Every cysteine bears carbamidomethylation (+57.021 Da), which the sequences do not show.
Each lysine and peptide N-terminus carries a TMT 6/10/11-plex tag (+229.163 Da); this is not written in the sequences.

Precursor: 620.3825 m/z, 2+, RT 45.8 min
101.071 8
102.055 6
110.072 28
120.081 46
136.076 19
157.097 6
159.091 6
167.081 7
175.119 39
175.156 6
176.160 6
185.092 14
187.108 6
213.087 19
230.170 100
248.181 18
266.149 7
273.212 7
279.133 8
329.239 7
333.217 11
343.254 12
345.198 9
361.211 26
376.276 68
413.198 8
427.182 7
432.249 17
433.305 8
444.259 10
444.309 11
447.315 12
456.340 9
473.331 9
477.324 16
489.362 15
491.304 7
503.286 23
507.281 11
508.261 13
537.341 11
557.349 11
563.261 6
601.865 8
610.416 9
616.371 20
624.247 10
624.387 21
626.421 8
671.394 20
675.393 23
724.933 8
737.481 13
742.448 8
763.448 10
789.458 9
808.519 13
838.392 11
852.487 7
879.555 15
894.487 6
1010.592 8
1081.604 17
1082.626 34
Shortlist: {"MAALFTK": "99%"}
Formula: C52[13C]8H100N10[15N]2O13S | Precursor error: +3.4 ppm | Share of listed intensity explained: 41% | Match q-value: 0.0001 | Protein's organism: Rattus norvegicus | Order not shown by the fragments: none
Interpreted peaks:
m/z 120.081: immonium F
m/z 230.170: whole tag
m/z 333.217: a1
m/z 361.211: b1
m/z 376.276: y1
m/z 432.249: b2
m/z 477.324: y2
m/z 503.286: b3
m/z 616.371: b4
m/z 624.387: y3
m/z 737.481: y4
m/z 763.448: b5
m/z 808.519: y5
m/z 879.555: y6
Another precursor seems to contribute: VDINAPDVDVQGPDWHLK [z=4] - y2 489.362, b3 557.349, y3 626.421, b4 671.394, y7 1081.604

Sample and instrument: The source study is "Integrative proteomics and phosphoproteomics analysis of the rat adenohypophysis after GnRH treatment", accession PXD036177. Sample: Rattus norvegicus. Sample conditions: material: adenohypophysis; multiplexed conditions: negative control and GnRH (gonadorelin) treated. The digest was prepared with trypsin. How were the spectra acquired? On Q Exactive HF, using HCD.